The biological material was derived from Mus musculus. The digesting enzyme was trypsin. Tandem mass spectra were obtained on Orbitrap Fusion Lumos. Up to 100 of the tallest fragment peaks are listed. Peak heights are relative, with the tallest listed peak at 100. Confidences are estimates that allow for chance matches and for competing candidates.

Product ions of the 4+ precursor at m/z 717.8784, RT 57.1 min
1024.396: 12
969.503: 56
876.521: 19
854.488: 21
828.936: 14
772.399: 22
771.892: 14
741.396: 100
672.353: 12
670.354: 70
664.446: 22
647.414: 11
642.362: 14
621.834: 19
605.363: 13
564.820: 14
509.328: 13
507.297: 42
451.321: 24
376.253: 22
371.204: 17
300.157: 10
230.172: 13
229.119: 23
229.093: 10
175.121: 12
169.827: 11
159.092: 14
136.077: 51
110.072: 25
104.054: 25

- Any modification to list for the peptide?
  Yes. On the peptide: a TMTpro tag on the N-terminus and a TMTpro tag on K18.

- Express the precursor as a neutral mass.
  The calculation (m/z − 1.00728) × 4 returns 2867.484 Da.

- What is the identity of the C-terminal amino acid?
  R, arginine.

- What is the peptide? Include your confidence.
  1. [+304.2071]-AMYAIDLMLNWDNHPDGK[+304.2071]R (99%)

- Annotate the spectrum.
  741.396 = b4 | 670.354 = b3 | 969.503 = b6 | 136.077 = imm Y | 507.297 = b2 | 110.072 = imm H | 104.054 = imm M | 229.119 = int ID | 376.253 = b1 | 664.446 = y3 | 772.399 = y10++ M+1 | 854.488 = b5 | 876.521 = y5 | 621.834 = y8++ | 771.892 = y10++ | 159.092 = imm W | 642.362 = a3 | 605.363 = int DGK[+304.2071] | 175.121 = y1 | 672.353 = y14+++ | 647.414 = y3-NH3 | 300.157 = int AID